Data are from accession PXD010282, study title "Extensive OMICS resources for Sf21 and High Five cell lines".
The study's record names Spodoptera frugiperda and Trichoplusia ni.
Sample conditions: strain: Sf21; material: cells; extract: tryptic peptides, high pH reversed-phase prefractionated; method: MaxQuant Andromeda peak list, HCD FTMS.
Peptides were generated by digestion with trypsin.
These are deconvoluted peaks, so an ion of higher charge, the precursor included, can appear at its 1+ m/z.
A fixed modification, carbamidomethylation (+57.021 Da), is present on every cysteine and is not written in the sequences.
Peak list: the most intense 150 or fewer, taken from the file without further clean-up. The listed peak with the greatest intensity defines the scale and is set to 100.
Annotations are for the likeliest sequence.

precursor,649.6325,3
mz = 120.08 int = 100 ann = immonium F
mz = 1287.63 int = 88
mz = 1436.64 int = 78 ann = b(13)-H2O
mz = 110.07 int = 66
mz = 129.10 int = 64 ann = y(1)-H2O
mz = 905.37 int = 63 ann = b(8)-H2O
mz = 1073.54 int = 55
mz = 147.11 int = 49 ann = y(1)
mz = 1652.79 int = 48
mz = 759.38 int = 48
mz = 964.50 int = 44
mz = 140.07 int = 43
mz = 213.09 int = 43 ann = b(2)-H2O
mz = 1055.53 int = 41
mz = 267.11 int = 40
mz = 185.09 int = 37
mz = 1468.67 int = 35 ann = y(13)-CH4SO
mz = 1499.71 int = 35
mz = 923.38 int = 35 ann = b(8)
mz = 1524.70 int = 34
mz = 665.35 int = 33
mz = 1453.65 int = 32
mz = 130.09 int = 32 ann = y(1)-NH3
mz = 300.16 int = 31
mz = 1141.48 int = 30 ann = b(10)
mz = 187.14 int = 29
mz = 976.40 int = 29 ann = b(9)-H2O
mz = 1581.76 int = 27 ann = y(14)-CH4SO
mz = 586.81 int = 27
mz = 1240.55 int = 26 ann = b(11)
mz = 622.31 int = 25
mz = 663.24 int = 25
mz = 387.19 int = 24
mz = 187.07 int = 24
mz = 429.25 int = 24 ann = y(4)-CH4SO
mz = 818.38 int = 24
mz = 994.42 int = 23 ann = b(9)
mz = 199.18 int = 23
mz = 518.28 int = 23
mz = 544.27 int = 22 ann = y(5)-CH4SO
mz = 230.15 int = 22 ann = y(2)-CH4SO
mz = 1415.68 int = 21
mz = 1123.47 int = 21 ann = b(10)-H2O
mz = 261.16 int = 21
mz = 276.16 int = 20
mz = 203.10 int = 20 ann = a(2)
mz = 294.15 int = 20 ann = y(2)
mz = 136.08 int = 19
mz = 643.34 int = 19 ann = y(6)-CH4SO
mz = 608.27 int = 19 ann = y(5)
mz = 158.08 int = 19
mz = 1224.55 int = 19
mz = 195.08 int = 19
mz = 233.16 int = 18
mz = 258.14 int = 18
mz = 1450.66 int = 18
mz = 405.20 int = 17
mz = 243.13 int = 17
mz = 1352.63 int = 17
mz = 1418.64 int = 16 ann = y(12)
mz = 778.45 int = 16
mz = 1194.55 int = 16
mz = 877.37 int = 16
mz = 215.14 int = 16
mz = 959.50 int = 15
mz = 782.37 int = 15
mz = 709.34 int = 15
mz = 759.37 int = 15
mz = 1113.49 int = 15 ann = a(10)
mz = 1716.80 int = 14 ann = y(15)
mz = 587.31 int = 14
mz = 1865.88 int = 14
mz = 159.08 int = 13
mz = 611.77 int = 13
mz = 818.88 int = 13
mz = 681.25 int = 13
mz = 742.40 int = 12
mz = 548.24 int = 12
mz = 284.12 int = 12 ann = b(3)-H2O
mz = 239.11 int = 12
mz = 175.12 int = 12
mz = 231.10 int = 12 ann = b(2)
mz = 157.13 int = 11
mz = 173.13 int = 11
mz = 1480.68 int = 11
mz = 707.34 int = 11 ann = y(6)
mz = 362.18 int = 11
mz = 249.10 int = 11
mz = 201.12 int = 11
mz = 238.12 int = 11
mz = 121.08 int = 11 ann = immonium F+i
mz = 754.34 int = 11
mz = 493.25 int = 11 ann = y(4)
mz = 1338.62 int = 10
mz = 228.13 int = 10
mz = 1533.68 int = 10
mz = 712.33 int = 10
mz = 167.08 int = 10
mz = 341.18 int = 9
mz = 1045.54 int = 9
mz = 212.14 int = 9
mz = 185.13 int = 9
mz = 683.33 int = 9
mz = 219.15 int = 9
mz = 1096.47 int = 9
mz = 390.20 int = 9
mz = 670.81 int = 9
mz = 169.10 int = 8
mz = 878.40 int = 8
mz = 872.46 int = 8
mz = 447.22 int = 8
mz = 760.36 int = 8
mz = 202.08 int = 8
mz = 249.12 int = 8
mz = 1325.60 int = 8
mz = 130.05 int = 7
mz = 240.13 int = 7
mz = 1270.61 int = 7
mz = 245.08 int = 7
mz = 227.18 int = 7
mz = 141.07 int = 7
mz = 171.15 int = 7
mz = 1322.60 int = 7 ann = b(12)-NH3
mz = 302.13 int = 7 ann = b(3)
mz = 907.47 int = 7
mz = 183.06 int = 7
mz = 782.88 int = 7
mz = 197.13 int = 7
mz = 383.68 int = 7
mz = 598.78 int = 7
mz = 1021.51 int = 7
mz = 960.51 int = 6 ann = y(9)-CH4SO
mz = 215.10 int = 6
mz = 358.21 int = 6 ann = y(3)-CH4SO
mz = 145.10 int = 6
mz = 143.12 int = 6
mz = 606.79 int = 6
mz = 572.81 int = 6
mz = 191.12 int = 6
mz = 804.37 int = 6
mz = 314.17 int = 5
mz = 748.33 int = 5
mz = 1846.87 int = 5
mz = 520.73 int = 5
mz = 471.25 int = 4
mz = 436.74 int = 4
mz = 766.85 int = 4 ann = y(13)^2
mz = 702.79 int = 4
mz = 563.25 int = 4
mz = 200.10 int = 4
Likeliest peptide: ETALNNLEAFVVDAQM(+15.99)K + a calcium ion in place of two protons (+37.947 Da) (site open) (prob. 0.90)